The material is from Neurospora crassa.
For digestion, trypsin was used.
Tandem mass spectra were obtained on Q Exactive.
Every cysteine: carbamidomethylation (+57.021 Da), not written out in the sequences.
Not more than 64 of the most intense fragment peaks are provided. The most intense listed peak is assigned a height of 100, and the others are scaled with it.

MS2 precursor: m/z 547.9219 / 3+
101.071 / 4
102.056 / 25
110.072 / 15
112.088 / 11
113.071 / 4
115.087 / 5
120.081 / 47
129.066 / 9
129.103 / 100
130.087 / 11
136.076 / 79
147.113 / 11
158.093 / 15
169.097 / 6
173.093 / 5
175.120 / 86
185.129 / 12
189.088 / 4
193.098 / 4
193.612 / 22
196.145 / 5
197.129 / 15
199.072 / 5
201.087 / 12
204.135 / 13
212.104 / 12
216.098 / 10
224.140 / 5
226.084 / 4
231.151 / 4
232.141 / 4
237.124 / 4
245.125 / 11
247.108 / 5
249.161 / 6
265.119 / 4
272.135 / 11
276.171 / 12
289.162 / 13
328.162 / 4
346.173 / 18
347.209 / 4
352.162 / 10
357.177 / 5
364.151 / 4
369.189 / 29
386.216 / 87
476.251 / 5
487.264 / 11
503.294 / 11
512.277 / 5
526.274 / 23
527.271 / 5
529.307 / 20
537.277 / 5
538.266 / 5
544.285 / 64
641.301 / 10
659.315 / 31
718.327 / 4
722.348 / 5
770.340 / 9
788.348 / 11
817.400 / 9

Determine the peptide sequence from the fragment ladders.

Converting the precursor at m/z 547.9219 (3+) to neutral mass gives 1640.744 Da.

y ladder (C-terminus first), start = water + proton (19.018):
y1 175.120: +156.102 = R
y2 289.162: +114.042 = N
y3 386.216: +97.054 = P
y4 487.264: +101.048 = T
y5 544.285: +57.021 = G
y6 659.315: +115.030 = D
y7 788.348: +129.033 = E
Whole peptide (MH+) minus the last y ion: 853.40 = a gap, not read here

Starting from a proton (1.007), the b series reads from the N-terminus:
b2 276.171: +275.164 = tentatively F + K, order unknown
b3 347.209: +71.038 = A
b4 476.251: +129.042 = E

The complement of y 788.348 lies 378.16 from b 476.251: a gap, not read here

What the steps support is [gap 275.164]AE[gap 378.16]EDGTPNR; they leave the rest open.

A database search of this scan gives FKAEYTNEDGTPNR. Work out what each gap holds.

The gap of 275.164 is FK, calculated 275.163.
The gap of 378.16 is YTN, calculated 378.154.
The whole peptide comes to 1640.743 Da, against 1640.744 measured.

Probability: 0.99
Peak assignments: 102.056: E immonium; 112.088: R-NH3 immonium; 120.081: F immonium; 136.076: Y immonium; 158.093: y1-NH3; 173.093: int(AE-CO); 175.120: y1; 193.612: y3++; 201.087: int(AE); 212.104: int(PN); 216.098: int(TN); 237.124: int(YT-CO); 247.108: int(YT-H2O); 265.119: int(YT); 272.135: y2-NH3; 276.171: b2; 289.162: y2; 347.209: b3; 364.151: int(AEY); 369.189: y3-NH3; 386.216: y3; 476.251: b4; 487.264: y4; 526.274: y5-H2O; 544.285: y5; 641.301: y6-H2O; 659.315: y6; 722.348: b6-H2O; 770.340: y7-H2O; 788.348: y7